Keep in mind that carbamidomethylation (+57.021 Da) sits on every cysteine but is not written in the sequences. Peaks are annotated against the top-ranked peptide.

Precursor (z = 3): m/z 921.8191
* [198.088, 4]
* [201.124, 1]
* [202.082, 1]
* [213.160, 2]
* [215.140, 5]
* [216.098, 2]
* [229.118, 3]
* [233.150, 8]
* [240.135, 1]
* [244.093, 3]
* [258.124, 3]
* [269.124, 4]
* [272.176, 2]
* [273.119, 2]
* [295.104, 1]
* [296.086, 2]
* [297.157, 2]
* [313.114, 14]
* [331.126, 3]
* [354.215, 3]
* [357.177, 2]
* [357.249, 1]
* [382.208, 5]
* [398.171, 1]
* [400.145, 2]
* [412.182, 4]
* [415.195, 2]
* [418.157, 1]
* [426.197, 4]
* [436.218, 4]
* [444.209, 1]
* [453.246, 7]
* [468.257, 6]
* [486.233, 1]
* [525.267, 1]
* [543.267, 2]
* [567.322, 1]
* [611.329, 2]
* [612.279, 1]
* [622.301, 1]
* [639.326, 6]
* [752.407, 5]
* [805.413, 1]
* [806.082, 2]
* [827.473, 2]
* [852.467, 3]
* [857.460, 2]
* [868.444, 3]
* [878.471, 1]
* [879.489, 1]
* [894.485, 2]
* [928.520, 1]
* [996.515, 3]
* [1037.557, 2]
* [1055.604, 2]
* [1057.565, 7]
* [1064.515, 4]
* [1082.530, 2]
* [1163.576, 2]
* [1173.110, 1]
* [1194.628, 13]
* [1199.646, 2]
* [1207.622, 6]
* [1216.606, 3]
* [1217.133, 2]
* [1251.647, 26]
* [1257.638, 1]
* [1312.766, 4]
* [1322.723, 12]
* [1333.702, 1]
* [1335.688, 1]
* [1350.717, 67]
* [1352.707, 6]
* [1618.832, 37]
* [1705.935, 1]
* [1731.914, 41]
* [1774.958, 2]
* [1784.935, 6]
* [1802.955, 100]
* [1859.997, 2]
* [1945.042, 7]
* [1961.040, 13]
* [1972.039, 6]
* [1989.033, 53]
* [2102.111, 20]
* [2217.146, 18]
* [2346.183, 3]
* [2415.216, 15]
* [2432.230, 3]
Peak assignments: 233.150 y(2) +LT | 468.257 b(4) | 567.322 b(5) +V | 827.473 b(7) +FL | 928.520 b(8) +T | 1057.565 b(9) +E | 1194.628 b(10) +H | 1251.647 b(11) +G | 1350.717 b(12) +V | 1618.832 b(15) +PGN | 1731.914 b(16) +I | 1802.955 b(17) +A | 1989.033 b(18) +W | 2102.111 b(19) +I | 2217.146 b(20) +D | 1173.110 b(21) 2+ +Q | 2432.230 b(22) +S | 215.140 y(2)-H2O | 1333.702 b(12)-NH3 | 857.460 b(16)-H2O 2+ | 1784.935 b(17)-H2O | 2415.216 b(22)-NH3 | 1207.622 b(22)-H2O 2+ | 1257.638 b(23)-NH3 2+ | 1322.723 a(12) | 1774.958 a(17) | 1961.040 a(18) | 198.088 int(QS-H2O) | 201.124 int(ID-CO) | 213.160 int(VL) | 216.098 int(QS) | 229.118 int(ID) | 244.093 int(DQ) | 258.124 int(AW) | 269.124 int(PGN) | 313.114 int(DQS-H2O) | 331.126 int(DQS) | 357.177 int(IDQ) | 382.208 int(PGNI) | 415.195 int(WID) | 444.209 int(IDQS) | 453.246 int(PGNIA) | 486.233 int(AWID) | 639.326 int(PGNIAW)
Possible identities: {"RPVDVFLTEHGVPGNIAWIDQSVLT": "99%"}
Chemical formula: C126H195N33O37; Error: -1.3 ppm; Share of listed intensity explained: 83%; Cleavages seen: 17 of 24; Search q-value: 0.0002; Precursor neutral mass: 2762.435 Da

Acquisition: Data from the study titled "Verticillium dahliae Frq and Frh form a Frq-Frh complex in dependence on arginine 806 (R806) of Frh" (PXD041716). The specimen is from Verticillium dahliae JR2. Conditions of this sample: strain: JR2; material: mycelium; medium: simulated xylem medium; time: 2 days; extract: GFP pull-down eluate. Protease: trypsin. MS instrument: Q Exactive HF. The peak lists were processed by MaxQuant, which moves fragments of known charge to their 1+ m/z.